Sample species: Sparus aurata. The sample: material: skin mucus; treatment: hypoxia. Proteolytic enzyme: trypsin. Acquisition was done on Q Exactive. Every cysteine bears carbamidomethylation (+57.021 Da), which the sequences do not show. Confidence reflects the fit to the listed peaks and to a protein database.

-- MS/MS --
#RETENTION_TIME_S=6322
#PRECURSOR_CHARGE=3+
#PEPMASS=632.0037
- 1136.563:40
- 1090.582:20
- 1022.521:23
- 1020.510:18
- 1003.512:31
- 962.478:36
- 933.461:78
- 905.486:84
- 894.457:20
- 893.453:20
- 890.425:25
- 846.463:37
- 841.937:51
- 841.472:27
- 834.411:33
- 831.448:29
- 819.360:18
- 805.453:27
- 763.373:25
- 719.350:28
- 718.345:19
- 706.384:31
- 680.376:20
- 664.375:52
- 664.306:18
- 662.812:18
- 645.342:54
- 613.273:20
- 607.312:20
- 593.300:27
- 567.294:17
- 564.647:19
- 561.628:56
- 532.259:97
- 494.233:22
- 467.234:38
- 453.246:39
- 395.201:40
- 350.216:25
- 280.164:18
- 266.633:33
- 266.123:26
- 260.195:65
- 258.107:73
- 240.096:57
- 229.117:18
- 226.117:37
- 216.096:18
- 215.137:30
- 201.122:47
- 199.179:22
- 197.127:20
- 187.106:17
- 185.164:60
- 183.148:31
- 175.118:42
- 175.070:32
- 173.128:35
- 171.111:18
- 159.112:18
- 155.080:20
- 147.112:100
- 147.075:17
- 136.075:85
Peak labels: {"y1 +R": 175.118, "y3 +YG": 395.201, "y4 +H": 532.259, "y4++": 266.633, "y5 +L": 645.342, "y15++": 846.463, "y15+++": 564.647, "b8": 894.457, "b10 +AG": 1022.521, "b11 +N": 1136.563, "a2": 175.070, "imm Y": 136.075}
Proposed peptide: DSPLRPEVAGNLLHYGR
How sure: confident, 99%
Modified residues: none | Error: +1.9 ppm | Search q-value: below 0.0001 | Residues the ladder does not order: D1-S2, P3-V8, A9-G10, Y15-G16
Probable second peptide in the scan: IVHQEVVKMEEDVVLK, charge 3, m/z 632.35; its peaks: y1 147.112, y2 260.195, b3 350.216, b5 607.312, b6 706.384, b7 805.453, y8 962.478, y9 1090.582